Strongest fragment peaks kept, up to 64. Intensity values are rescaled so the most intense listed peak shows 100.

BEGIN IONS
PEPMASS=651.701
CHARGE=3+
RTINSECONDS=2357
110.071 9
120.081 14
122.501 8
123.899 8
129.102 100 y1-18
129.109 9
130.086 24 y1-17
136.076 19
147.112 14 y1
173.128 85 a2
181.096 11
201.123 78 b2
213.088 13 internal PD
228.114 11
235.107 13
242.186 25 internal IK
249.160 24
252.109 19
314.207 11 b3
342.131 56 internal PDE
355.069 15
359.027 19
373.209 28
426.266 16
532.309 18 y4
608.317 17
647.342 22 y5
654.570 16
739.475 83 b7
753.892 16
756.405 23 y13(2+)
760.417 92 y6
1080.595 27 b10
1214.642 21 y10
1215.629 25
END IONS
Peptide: SIIKPTVPDEIIDQKQ(+0.98)K 0.60; alternatively SIIKPTVPDEIIDQ(+0.98)KQK 0.35
The peaks do not settle the modification site.
Source protein: Advillin (AVIL, O75366)
Position in protein: 231-247
Taxon: Homo sapiens

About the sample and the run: The sample analysed here came from Homo sapiens. enzyme=trypsin. The fragments were produced by HCD.